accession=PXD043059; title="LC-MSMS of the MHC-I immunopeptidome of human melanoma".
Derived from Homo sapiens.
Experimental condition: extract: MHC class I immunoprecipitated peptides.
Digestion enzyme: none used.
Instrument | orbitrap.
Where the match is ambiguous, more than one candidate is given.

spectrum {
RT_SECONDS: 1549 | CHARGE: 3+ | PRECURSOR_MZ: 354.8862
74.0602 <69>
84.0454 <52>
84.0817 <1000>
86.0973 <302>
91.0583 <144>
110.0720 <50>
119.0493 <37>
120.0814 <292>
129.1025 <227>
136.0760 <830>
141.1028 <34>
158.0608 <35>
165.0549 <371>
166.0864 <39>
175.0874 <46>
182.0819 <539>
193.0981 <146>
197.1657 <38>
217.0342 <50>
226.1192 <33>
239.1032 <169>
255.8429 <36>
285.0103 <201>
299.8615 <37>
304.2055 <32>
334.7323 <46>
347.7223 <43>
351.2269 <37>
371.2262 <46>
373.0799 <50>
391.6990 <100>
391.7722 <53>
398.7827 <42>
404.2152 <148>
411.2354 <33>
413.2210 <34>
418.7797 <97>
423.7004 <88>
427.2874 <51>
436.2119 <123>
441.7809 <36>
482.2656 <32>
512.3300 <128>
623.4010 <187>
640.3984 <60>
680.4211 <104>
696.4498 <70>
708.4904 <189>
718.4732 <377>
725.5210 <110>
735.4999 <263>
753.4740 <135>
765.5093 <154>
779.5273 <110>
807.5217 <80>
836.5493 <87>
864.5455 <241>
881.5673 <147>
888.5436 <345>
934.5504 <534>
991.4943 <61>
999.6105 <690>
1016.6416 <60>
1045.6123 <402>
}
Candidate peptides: {"KLRNKIAGY": "confident, 99%"}
Molecular formula: C48H83N15O12
Mass error: +2.1 ppm
From protein: Small ribosomal subunit protein eS17 (RPS17, P08708)
Species: Homo sapiens
Measured neutral mass: 1061.637 Da
Residues whose order the peaks leave open: R3-N4, K5-A7
Fragment ions:
m/z 84.0817: Imm-K-NH3
m/z 136.0760: Imm-Y
m/z 182.0819: y1+
m/z 934.5504: y8+
m/z 86.0973: Imm-L/I
m/z 735.4999: b6-H2O+
m/z 864.5455: b8-NH3+
m/z 623.4010: b5-NH3+
m/z 239.1032: y2+
m/z 881.5673: b8+
m/z 512.3300: b4+
m/z 807.5217: b7-NH3+
m/z 411.2354: y7++